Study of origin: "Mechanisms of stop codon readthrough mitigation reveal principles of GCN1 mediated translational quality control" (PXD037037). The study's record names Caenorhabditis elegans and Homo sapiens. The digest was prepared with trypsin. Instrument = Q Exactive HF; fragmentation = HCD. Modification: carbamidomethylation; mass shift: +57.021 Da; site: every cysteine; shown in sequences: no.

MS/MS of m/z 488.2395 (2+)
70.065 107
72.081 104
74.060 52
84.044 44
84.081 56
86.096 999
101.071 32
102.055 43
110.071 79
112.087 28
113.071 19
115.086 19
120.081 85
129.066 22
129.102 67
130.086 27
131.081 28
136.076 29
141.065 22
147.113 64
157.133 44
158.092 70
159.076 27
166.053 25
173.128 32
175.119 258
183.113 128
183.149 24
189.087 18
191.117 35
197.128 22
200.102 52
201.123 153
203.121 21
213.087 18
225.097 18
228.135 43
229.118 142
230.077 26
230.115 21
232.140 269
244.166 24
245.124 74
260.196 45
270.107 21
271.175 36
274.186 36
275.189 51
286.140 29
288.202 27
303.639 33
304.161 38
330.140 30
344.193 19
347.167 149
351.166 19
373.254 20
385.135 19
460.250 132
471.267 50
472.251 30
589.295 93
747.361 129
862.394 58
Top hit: LDGTEIN[+0.9840]GR (confidence 99%)
Calculated mass: 974.4669 Da | Share of listed intensity explained: 61% | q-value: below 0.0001 | Protein: Serine/arginine-rich splicing factor 6 (SRSF6, Q13247) | Protein positions: 166-174 | Protein's organism: Homo sapiens | Order not shown by the fragments: none
What each peak is:
70.065 107 unassigned
72.081 104 unassigned
74.060 52 immonium T
84.044 44 immonium E-H2O
84.081 56 unassigned
86.096 999 immonium L/I
101.071 32 unassigned
102.055 43 immonium E
110.071 79 unassigned
112.087 28 immonium R-NH3
113.071 19 unassigned
115.086 19 unassigned
120.081 85 unassigned
129.066 22 unassigned
129.102 67 unassigned
130.086 27 unassigned
131.081 28 int. GT-CO
136.076 29 unassigned
141.065 22 int. GT-H2O
147.113 64 unassigned
157.133 44 unassigned
158.092 70 y1-NH3
159.076 27 int. GT
166.053 25 unassigned
173.128 32 unassigned
175.119 258 y1
183.113 128 unassigned
183.149 24 unassigned
189.087 18 unassigned
191.117 35 unassigned
197.128 22 unassigned
200.102 52 unassigned
201.123 153 a2
203.121 21 unassigned
213.087 18 unassigned
225.097 18 unassigned
228.135 43 unassigned
229.118 142 b2
230.077 26 unassigned
230.115 21 unassigned
232.140 269 y2
244.166 24 unassigned
245.124 74 unassigned
260.196 45 unassigned
270.107 21 unassigned
271.175 36 unassigned
274.186 36 unassigned
275.189 51 unassigned
286.140 29 b3
288.202 27 unassigned
303.639 33 unassigned
304.161 38 unassigned
330.140 30 y3-NH3
344.193 19 unassigned
347.167 149 y3
351.166 19 unassigned
373.254 20 unassigned
385.135 19 unassigned
460.250 132 y4
471.267 50 unassigned
472.251 30 unassigned
589.295 93 y5
747.361 129 y7
862.394 58 y8